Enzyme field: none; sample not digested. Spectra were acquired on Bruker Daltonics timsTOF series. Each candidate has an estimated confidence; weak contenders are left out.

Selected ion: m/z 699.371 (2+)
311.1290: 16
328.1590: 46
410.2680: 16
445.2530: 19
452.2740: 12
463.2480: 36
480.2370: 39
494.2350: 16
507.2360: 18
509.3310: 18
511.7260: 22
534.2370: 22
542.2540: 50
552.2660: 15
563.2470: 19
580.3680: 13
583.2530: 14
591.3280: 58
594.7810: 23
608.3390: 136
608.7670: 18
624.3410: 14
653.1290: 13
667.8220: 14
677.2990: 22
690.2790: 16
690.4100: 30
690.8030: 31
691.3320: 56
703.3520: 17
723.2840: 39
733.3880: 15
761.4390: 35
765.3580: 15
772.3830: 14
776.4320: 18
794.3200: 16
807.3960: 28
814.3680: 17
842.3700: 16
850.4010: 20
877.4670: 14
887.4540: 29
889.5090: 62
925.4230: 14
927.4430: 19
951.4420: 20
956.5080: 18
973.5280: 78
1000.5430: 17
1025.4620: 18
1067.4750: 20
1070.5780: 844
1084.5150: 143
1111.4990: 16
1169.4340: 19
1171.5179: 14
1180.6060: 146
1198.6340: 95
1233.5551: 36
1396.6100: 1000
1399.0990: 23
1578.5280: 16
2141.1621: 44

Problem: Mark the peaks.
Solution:
y4	463.2480
y6 +VK	690.4100
y7 +A	761.4390
y9 +PD	973.5280
y10 +P	1070.5780
y11 +Q	1198.6340
b3 +AQQ	328.1590
b8	807.3960
y9-17	956.5080
y11-18	1180.6060
b3-17	311.1290
KPAI internal	410.2680
PPDAV internal	480.2370
PPDAVK internal	608.3390

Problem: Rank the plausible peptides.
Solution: AQQPPDAVKPAIY (99%)

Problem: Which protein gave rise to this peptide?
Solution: General transcription factor 3C polypeptide 2 (GTF3C2, Q8WUA4), residues 521 to 533.